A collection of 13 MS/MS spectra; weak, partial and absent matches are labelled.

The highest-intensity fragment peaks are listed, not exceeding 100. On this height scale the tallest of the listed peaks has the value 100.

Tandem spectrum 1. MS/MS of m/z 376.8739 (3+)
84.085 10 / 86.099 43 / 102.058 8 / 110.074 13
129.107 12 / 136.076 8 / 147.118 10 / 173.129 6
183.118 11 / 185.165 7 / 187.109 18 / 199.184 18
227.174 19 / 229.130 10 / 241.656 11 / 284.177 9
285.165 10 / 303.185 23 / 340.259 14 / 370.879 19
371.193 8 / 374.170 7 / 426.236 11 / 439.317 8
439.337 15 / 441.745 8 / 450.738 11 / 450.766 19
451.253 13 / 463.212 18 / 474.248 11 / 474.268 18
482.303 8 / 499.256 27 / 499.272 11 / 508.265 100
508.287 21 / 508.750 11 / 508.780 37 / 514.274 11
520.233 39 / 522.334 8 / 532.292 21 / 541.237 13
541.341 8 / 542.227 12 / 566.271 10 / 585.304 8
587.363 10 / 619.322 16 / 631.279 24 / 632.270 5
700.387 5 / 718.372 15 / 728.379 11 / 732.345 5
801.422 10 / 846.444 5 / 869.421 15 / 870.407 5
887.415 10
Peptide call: unassigned

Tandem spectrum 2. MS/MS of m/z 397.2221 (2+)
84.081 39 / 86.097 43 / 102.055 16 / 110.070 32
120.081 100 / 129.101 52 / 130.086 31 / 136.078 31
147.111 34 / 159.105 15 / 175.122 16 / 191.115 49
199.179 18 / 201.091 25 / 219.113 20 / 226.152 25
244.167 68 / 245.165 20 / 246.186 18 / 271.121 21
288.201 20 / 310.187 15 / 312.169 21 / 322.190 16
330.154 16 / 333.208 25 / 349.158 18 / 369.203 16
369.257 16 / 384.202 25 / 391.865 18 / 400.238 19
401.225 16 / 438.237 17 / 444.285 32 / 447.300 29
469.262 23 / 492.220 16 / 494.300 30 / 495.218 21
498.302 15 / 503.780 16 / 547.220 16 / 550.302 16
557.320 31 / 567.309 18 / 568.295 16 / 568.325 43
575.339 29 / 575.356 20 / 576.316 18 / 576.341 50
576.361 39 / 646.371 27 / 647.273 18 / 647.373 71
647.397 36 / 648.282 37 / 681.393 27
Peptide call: FAELSVK
Confidence: more likely than not, 75%
Not ruled out: none close
Peak identities:
84.08  K-NH3 immonium
86.10  L/I immonium
102.06  E immonium
120.08  F immonium
129.10  y1-H2O
130.09  y1-NH3
147.11  y1
191.12  a2
219.11  b2
246.19  y2
333.21  y3
557.32  y5-H2O
575.34  y5
646.37  y6

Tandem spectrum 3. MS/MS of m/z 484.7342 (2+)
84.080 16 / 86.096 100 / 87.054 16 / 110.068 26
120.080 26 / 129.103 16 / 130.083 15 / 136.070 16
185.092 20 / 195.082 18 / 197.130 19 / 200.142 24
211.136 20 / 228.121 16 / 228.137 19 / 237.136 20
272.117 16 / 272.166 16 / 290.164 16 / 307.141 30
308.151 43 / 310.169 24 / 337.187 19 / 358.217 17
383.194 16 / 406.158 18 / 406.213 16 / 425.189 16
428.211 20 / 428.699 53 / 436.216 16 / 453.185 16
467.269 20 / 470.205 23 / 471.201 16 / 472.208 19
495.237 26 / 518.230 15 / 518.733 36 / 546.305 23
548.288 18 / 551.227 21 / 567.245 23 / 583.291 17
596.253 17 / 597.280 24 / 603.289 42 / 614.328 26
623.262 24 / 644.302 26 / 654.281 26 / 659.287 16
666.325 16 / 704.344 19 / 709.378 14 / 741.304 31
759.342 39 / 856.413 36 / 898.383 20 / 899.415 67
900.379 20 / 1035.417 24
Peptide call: no peptide assigned

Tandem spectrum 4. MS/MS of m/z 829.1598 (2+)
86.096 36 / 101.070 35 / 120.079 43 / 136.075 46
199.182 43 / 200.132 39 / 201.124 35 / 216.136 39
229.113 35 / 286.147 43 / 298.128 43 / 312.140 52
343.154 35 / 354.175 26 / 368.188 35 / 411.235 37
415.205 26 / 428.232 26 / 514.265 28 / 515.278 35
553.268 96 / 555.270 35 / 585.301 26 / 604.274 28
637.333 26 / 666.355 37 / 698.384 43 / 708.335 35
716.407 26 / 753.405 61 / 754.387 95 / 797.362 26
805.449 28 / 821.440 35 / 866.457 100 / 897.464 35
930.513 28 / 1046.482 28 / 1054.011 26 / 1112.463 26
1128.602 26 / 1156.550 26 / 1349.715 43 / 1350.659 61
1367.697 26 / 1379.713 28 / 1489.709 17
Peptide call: no reliable match

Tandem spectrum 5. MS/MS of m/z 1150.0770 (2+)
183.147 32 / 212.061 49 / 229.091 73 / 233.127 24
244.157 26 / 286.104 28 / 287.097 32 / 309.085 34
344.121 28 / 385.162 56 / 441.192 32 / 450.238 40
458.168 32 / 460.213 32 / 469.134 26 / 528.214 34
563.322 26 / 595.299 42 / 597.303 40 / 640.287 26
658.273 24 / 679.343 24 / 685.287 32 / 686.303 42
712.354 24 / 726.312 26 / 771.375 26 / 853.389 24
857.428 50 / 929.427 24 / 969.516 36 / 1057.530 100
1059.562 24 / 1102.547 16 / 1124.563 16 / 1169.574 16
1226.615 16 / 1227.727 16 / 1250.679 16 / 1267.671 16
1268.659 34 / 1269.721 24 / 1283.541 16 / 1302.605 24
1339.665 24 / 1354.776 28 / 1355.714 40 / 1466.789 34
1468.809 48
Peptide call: NNNDNIFLSPLSISTAFAMTK selected as M+1
Confidence: more likely than not, 80%
Not ruled out: none close
Peak identities:
229.09  b2
450.24  y4
458.17  b4
597.30  y5
685.29  b6
969.52  y9
1466.79  y14

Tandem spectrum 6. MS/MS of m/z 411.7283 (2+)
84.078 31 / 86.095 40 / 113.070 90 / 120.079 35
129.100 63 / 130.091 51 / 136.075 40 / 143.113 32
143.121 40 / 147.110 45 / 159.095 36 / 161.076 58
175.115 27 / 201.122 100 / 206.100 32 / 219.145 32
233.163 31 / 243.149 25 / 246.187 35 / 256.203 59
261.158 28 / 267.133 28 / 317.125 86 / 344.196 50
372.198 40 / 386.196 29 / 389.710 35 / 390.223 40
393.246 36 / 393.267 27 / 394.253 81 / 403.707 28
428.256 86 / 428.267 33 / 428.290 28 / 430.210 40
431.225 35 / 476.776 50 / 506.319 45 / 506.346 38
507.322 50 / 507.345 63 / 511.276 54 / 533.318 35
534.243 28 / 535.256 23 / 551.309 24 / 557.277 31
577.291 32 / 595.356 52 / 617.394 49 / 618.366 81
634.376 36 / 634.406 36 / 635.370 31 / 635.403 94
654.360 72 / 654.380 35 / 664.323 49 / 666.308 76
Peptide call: no confident match

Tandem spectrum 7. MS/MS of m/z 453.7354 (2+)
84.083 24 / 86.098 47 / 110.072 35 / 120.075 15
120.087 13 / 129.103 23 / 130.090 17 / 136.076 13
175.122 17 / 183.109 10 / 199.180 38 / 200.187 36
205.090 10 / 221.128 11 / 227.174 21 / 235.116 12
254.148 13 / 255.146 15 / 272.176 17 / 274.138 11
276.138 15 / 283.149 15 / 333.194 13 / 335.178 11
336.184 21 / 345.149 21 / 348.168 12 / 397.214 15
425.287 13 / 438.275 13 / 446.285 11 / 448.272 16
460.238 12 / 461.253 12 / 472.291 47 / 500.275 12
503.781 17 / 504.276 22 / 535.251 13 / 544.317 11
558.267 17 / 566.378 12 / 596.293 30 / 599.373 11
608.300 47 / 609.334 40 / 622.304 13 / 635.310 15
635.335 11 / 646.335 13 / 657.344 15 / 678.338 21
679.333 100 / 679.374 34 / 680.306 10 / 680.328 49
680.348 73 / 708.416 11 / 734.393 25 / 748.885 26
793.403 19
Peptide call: not identified

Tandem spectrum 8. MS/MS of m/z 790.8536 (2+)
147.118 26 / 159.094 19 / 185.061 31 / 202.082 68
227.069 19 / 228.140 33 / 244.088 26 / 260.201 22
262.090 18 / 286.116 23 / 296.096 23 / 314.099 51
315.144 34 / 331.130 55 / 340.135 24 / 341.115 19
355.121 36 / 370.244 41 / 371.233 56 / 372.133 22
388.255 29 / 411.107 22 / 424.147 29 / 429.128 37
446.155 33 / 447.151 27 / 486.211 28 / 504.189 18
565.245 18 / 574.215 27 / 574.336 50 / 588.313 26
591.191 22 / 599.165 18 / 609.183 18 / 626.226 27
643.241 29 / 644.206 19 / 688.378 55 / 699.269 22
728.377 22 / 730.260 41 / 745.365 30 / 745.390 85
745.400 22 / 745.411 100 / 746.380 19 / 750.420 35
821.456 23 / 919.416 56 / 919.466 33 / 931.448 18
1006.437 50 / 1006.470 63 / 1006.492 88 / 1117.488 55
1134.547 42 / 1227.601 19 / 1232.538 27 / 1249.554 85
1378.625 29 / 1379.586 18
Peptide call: no confident match

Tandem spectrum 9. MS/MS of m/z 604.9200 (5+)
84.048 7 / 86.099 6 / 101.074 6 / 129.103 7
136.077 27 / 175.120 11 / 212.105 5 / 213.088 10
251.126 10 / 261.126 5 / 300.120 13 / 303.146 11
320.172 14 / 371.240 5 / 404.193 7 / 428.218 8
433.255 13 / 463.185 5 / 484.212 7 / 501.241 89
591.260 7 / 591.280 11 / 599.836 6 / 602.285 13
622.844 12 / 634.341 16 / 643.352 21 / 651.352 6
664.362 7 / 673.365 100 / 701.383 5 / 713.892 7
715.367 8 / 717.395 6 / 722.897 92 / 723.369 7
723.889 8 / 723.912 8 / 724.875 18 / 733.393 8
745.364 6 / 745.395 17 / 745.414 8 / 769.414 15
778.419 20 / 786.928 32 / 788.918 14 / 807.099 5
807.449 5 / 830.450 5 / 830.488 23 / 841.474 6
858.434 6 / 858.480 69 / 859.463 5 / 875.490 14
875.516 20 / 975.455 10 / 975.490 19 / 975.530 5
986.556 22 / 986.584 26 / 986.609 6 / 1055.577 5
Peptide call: unknown

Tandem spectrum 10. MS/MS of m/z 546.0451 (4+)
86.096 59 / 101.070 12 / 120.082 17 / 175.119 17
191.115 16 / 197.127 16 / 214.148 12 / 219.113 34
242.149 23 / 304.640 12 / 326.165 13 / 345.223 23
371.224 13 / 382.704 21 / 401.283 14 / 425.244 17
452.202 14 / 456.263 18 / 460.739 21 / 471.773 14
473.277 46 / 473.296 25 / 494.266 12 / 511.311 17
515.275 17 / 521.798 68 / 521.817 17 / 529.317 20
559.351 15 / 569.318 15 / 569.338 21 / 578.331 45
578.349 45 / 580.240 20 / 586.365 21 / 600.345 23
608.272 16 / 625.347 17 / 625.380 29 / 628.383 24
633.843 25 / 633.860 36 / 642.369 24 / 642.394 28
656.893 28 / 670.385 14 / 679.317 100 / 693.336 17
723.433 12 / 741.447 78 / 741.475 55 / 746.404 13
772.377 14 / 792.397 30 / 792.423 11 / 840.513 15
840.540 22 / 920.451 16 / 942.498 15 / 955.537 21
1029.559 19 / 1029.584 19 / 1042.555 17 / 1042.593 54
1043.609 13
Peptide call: unknown

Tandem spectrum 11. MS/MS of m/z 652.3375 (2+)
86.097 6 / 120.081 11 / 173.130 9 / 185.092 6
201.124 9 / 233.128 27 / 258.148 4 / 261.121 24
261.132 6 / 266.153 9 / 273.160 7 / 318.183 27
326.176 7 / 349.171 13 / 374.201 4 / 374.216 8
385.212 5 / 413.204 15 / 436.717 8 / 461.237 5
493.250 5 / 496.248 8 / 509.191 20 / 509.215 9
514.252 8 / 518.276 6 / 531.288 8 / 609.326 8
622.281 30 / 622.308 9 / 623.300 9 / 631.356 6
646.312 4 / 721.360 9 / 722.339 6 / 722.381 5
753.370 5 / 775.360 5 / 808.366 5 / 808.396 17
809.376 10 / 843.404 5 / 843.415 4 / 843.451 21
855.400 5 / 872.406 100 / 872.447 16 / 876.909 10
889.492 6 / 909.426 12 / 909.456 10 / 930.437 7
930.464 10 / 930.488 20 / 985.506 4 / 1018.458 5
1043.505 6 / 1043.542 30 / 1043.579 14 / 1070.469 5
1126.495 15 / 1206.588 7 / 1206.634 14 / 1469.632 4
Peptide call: PYLSPDILEEK
Confidence: less likely, 35%
Not ruled out: none close
Peak identities:
86.10  L/I immonium
233.13  a2
258.15  y2-H2O
261.12  b2
374.20  b3
413.20  int. LSPD
461.24  b4
518.28  y4
631.36  y5
843.45  y7
930.49  y8
1043.58  y9
1206.63  y10

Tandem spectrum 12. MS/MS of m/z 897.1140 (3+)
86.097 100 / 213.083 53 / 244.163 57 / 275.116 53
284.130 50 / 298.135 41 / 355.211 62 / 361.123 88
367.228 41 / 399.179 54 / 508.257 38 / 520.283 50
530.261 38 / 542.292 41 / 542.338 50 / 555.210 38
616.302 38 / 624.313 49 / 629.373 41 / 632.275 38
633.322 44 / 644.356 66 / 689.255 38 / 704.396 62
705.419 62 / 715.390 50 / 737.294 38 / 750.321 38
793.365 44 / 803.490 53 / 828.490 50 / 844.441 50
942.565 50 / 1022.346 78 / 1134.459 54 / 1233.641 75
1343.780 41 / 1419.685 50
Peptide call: ETSATQRSSVPSSTEKNAIPAPTTTK
Confidence: about even, 60%
Not ruled out: none close
Peak identities:
86.10  L/I immonium
213.08  b2-H2O
616.30  b12 2+
715.39  y7
828.49  y8
1419.69  b14

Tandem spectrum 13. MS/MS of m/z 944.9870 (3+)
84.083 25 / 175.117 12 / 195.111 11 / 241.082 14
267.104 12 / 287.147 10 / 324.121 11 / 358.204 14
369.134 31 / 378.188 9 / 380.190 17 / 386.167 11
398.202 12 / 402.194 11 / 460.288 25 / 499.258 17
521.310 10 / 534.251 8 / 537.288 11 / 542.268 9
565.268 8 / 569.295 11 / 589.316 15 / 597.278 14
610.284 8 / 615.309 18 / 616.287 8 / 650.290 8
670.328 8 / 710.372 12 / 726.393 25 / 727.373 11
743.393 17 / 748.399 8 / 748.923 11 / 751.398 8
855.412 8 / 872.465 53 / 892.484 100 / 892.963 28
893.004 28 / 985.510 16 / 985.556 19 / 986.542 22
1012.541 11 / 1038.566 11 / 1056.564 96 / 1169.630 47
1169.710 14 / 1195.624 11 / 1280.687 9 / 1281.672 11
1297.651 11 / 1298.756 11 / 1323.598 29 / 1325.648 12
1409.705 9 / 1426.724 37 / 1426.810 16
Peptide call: no peptide assigned

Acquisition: Sample from Homo sapiens. Tryptic digest of 4 µg cell lysate injected directly on a 2 m, 100 µm i.d. monolithic silica C18 capillary column; 8 h gradient at 500 nL/min; TripleTOF 5600; UniProt search, 1% FDR. Digestion was done with trypsin. Spectrometer: TripleTOF 5600.